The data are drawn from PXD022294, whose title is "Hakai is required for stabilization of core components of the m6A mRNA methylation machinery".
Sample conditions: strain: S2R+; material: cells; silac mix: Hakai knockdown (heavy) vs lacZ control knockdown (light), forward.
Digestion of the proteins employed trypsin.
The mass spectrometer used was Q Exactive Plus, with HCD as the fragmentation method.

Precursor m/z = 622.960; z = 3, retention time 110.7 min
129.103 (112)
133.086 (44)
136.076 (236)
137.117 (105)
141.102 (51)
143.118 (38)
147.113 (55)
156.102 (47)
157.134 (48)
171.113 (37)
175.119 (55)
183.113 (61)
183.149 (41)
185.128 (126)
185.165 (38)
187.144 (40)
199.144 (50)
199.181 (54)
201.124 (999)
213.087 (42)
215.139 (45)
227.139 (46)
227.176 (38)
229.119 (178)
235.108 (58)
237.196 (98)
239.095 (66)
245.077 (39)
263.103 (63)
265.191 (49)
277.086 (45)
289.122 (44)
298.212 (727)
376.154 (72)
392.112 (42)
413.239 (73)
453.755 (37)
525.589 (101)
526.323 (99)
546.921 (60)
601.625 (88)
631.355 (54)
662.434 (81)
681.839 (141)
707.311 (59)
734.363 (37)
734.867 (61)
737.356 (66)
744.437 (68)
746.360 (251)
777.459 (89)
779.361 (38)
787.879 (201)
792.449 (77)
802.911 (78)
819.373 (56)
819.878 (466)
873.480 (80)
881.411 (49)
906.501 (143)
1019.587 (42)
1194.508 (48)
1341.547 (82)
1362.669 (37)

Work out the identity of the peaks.
* 185.128 = y1+
* 201.124 = a2+
* 229.119 = b2+
* 245.077 = int. ED
* 277.086 = int. M(+15.99)E
* 298.212 = y2+
* 376.154 = b3+
* 392.112 = int. M(+15.99)ED
* 413.239 = y3+
* 453.755 = y7++
* 526.323 = y4+
* 546.921 = y12+++
* 601.625 = parent-CH4SO+++
* 662.434 = y5+
* 681.839 = y10++
* 737.356 = y11-H2O++
* 746.360 = y11++
* 777.459 = y6+
* 787.879 = y12-CH4SO++
* 819.878 = y12++
* 906.501 = y7+
* 1019.587 = y8+
* 1341.547 = b10+
* 1362.669 = y10+

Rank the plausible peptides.
DIM(+15.99)EDC(+125.05)IEDK(+8.01)LDLR(+10.01) - high, 99%